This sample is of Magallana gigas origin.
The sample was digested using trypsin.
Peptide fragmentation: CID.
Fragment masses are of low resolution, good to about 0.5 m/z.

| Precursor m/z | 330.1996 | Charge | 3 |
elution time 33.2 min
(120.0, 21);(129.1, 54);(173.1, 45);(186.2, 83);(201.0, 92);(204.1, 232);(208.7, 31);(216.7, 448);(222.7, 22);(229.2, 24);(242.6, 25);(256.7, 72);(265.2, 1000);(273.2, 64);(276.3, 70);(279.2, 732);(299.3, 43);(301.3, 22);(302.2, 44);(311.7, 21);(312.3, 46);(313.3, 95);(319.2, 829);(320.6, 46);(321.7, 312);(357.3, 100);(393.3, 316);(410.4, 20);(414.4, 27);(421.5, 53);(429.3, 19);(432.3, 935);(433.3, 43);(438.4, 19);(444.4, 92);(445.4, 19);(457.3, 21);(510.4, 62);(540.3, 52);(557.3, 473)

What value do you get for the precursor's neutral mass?
M = (m/z − 1.00728) × 3 = 987.577 Da.

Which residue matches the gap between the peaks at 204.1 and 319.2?
The difference is 115.1, which corresponds to aspartate (D), residue mass 115.0.

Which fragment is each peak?
186.2 y2-18, 204.1 y2, 216.7 y4^2, 222.7 b4^2, 273.2 y5^2, 276.3 b2, 279.2 b5^2, 301.3 y3-18, 302.2 y3-17, 319.2 y3, 357.3 y7^2, 393.3 b7^2, 421.5 y8^2, 432.3 y4, 433.3 y4+i, 444.4 b4, 445.4 b4+i, 557.3 b5

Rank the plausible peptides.
#1 FKPALLDGK [0.99]

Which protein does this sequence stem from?
Uncharacterized protein (A0A8W8JNA7), residues 39 to 47 (shared; other genes: 2).

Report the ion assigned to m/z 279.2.
m/z 279.2 is assigned as b5^2, that is, the first 5 residues (FKPAL), charge 2+.

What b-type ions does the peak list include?
b2, b4, b5 and b7.

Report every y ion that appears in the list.
y2, y3, y4, y5, y7 and y8.